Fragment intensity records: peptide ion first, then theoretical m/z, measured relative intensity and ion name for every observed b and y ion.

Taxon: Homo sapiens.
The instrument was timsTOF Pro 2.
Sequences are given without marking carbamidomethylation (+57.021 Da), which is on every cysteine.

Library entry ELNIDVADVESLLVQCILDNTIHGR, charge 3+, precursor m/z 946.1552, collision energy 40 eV
1) 357.177/0.38 b3
2) 369.199/1.00 y3
3) 463.246/0.35 y8^2
4) 470.261/0.17 b4
5) 482.283/0.92 y4
6) 585.288/0.83 b5
7) 684.356/0.98 b6
8) 697.374/0.52 y6
9) 925.485/0.35 y8
10) 969.489/0.15 b9
11) 984.023/0.15 y17^2
12) 1041.536/0.83 y18^2
13) 1077.055/0.89 y19^2
14) 1126.589/0.15 y20^2
15) 1184.102/0.56 y21^2
16) 1240.644/0.15 y22^2
17) 1297.666/0.77 y23^2
18) 1326.658/0.15 y11
19) 1425.727/0.35 y12

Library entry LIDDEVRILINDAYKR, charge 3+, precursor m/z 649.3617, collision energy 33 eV
1) 303.214/0.22 y2
2) 440.238/0.55 y7^2
3) 477.766/0.20 b8^2
4) 537.314/0.19 y4
5) 652.341/0.18 y5
6) 680.907/0.28 y11^2
7) 745.428/0.11 y12^2
8) 766.384/0.36 y6
9) 802.941/0.32 y13^2
10) 841.441/0.39 b7
11) 860.455/1.00 y14^2
12) 879.468/0.57 y7
13) 886.483/0.24 b15^2
14) 916.997/0.38 y15^2
15) 954.525/0.25 b8
16) 1067.609/0.32 b9
17) 1105.636/0.31 y9

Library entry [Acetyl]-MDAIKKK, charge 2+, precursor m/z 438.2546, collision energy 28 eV
1) 275.208/0.45 y2
2) 289.085/0.55 b2
3) 360.122/0.24 b3
4) 403.303/0.07 y3
5) 473.206/0.17 b4
6) 516.387/0.44 y4
7) 587.424/0.45 y5
8) 702.451/1.00 y6
9) 729.396/0.45 b6

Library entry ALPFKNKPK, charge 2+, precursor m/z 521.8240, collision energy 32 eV
1) 244.166/0.40 y2
2) 486.303/1.00 y4
3) 614.398/0.79 y5
4) 761.467/0.80 y6
5) 858.520/0.88 y7